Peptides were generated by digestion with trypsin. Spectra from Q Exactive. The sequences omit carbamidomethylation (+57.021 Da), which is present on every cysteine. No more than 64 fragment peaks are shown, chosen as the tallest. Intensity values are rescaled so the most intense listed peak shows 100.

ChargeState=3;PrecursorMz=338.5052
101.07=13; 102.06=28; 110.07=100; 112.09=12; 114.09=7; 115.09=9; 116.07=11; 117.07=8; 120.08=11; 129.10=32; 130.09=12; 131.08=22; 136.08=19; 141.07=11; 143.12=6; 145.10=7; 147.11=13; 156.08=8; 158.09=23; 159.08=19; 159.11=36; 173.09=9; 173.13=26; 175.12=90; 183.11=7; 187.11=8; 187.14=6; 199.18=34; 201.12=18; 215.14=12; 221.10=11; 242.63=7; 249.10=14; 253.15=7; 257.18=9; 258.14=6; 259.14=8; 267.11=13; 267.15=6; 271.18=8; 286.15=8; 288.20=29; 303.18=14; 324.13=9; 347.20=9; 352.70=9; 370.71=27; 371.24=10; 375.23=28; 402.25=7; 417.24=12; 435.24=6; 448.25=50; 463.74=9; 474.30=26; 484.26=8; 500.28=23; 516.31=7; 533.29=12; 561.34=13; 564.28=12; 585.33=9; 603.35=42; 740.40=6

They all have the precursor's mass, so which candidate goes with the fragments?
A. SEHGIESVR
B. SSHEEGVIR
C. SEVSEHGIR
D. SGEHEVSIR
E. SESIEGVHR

Option D, SGEHEVSIR. Matches among the b and y ions: 3 for A, 3 for B, 3 for C, 8 for D and 2 for E.

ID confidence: 0.99
Marked peaks: y1 175.12 | y2 288.20 | y3 375.23 | y4 474.30 | y5 603.35 | y6 740.40 | y6^2 370.71 | y8^2 463.74 | y1-NH3 158.09 | y2-NH3 271.18 | y5-H2O 585.33 | a2 117.07 | GEH internal 324.13 | immonium E 102.06 | immonium H 110.07 | immonium R-NH3 112.09